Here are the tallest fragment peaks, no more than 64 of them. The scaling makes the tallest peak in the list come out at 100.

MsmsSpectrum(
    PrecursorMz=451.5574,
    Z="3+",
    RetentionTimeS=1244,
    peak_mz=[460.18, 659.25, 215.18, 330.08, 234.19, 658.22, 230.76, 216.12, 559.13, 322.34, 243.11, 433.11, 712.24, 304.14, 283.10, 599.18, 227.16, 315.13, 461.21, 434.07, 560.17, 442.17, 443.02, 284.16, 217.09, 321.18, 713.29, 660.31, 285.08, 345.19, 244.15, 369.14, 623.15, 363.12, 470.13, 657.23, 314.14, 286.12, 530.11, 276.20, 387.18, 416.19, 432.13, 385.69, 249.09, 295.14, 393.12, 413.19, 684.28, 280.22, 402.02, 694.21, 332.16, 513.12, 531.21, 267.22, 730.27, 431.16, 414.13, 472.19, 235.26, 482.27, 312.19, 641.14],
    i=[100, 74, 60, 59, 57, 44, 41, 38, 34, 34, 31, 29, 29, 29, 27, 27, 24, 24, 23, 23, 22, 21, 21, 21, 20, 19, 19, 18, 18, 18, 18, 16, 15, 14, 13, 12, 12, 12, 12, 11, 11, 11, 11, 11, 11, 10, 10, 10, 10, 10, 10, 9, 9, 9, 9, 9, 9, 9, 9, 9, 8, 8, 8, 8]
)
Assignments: 230.76 (y4^2); 234.19 (y2); 312.19 (y5^2); 363.12 (y3); 369.14 (b3-H2O or y6^2); 387.18 (b3); 460.18 (y4); 461.21 (y4 iso1); 730.27 (b6)
Assignment: EEKTELYPESK, probability 99%
Chemical formula: C59H93N13O23
Calculated monoisotopic mass: 1351.6507 Da
Precursor mass error: -0.3 ppm
Share of listed intensity explained: 20%
Backbone bonds with an ion: 5 of 10
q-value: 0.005
Organism: Bacillus subtilis
Residues whose order the peaks leave open: E1-K3, T4-L6, S10-K11

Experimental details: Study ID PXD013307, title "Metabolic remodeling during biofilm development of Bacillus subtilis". Sampled organism(s): Bacillus subtilis subsp. subtilis NCIB 3610 = ATCC 6051 = DSM 10. Conditions of this sample: strain: NCIB 3610; material: pellicle biofilm cells; time: 32 h. The digestion used trypsin. Fragmented by HCD. Low-resolution MS/MS; allow 0.5 m/z on fragment masses.